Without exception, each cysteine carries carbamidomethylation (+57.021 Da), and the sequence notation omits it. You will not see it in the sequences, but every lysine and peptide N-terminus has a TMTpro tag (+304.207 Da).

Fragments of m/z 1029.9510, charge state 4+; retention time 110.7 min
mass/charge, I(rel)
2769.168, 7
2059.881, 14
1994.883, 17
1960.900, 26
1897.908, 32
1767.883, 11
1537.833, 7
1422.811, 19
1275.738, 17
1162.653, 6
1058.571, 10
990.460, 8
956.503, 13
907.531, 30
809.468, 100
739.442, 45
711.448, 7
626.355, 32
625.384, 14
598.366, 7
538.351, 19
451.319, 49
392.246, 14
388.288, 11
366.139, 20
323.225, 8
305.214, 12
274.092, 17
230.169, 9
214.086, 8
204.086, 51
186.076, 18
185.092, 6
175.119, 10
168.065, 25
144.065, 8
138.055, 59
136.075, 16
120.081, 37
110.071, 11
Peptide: SPHLPAPTGLFDDDDNDS[+79.9663]DEDDNFFM[+15.9949]PSSSK (high)
Calculated monoisotopic mass: 4115.7753 Da
Mass error: -0.1 ppm
Intensity explained: 57%
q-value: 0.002
Measured neutral mass: 4115.775 Da
Residues whose order the peaks leave open: P2-H3, P5-A6, P7-G9, D15-F25, P27-S28
Peaks accounted for: imm(H) = 110.07 | imm(F) = 120.08 | int PS = 185.09 | whole tag = 305.21 | b1 = 392.25 | y1 = 451.32 | y2 = 538.35 | a3 = 598.37 | y3 = 625.38 | b3 = 626.36 | a4 = 711.45 | b4 = 739.44 | y5 = 809.47 | b6 = 907.53 | y6 = 956.50 | b16-NH3 2+ = 990.46 | b9 = 1162.65 | b10 = 1275.74 | b11 = 1422.81 | b12 = 1537.83 | b14 = 1767.88 | b23-H3PO4 = 2769.17

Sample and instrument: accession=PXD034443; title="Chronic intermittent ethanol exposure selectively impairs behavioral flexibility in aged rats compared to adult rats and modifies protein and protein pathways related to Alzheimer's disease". Sample species: Rattus norvegicus. Recorded for this sample: material: hippocampus; time: aged (70 weeks old at start); extract: phosphopeptide enrichment; tmt mix: ethanol gavage and water gavage rats; fraction: 11. Digest: trypsin. Instrument for these spectra: Q Exactive HF.